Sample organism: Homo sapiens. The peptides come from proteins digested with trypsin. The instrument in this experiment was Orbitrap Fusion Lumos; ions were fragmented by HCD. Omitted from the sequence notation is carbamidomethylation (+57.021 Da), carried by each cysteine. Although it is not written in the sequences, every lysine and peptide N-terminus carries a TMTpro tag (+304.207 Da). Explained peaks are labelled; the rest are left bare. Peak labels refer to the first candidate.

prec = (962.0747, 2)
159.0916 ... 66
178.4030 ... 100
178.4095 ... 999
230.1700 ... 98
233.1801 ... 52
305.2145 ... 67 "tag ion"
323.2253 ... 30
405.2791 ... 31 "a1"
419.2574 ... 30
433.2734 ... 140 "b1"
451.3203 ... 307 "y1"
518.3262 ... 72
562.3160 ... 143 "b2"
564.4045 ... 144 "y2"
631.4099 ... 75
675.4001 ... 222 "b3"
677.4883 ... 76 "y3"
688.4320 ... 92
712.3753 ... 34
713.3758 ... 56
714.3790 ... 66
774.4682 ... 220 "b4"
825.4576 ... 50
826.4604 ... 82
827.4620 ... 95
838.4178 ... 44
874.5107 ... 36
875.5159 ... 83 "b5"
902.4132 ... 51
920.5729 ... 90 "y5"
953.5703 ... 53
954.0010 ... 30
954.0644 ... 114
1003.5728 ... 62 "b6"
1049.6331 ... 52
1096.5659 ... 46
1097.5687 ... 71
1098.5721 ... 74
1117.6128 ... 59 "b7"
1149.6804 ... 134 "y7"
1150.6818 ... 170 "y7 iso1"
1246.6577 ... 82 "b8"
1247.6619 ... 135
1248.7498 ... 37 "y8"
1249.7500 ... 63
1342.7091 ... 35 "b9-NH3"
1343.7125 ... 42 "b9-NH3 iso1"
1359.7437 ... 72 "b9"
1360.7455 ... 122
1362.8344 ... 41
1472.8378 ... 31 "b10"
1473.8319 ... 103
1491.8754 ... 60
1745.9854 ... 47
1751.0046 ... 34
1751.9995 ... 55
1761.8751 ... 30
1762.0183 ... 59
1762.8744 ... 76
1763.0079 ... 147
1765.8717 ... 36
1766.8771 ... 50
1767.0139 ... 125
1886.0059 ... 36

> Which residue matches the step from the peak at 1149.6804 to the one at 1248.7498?
That is a gap of 99.0694, so it matches valine (V) (residue mass 99.0684).

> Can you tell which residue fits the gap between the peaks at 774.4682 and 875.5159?
The gap amounts to 101.0477; the matching residue is threonine (T) at residue mass 101.0477.

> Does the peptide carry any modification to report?
The answer is no.

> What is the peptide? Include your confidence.
QELVTQNELLK [0.99]

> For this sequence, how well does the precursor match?
Taking 962.0740 as the calculated m/z, the error equals +0.8 ppm.

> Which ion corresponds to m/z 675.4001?
The m/z 675.4001 peak is b3, meaning the first 3 residues (QEL), charge 1+.

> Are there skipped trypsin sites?
The peptide contains none.

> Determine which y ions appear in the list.
y1, y2, y3, y5, y7 and y8.